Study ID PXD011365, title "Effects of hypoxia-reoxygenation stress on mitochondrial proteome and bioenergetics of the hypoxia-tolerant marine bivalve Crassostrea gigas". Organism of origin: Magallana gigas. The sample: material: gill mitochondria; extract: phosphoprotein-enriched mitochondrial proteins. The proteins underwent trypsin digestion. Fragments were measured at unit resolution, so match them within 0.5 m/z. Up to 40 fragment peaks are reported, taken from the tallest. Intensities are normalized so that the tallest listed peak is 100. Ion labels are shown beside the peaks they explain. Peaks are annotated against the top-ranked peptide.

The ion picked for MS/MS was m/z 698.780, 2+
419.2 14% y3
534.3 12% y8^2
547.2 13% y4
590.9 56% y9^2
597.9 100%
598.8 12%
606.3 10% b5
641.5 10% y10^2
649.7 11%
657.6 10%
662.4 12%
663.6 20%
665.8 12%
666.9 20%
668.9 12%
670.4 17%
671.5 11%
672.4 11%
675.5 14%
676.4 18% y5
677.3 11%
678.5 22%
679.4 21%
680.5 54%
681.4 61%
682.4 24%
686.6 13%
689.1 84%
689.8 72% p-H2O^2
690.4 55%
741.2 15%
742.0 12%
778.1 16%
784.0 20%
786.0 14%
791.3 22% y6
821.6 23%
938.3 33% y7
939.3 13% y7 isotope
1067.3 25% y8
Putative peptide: DTLEM[Oxidation]DEQEDR [almost certain, 99%]
Modifications: oxidation on M5; Theoretical neutral mass: 1395.5460 Da; Intensity explained: 30%